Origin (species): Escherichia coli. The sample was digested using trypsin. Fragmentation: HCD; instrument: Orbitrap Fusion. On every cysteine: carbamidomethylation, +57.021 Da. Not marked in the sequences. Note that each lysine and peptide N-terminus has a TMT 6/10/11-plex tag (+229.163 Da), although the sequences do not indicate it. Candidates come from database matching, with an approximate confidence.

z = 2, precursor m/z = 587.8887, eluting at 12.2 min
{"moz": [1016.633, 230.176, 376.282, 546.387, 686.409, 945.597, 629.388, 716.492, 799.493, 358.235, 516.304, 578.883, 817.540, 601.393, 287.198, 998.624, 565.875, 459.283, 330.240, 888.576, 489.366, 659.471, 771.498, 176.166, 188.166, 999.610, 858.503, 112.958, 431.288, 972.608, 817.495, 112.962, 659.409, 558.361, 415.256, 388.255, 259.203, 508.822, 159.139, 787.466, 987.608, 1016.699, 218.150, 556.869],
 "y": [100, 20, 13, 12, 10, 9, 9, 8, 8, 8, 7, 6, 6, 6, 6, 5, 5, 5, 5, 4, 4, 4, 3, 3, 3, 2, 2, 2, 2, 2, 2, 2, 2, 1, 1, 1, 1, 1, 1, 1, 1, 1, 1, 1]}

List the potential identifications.
GATGLGLK [confident, 99%]

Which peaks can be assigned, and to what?
a1 (259.203) | b1 (287.198) | y4(2+) (330.240) | b2 (358.235) | y1 (376.282) | a3 (431.288) | b3 (459.283) | y2 (489.366) | b4 (516.304) | y3 (546.387) | precursor-18(2+) (578.883) | a5 (601.393) | b5 (629.388) | y4 (659.471) | b6 (686.409) | y5 (716.492) | a7 (771.498) | b7 (799.493) | y6 (817.540) | y7 (888.576)

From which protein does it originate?
Large ribosomal subunit protein bL12 (rplL, P0A7K4), residues 75 to 82.

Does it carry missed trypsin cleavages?
Missed cleavages: none.

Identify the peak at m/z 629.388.
For m/z 629.388, the assignment is b5: the first 5 residues (GATGL), charge 1+.

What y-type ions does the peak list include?
y1, y2, y3, y4, y5, y6 and y7.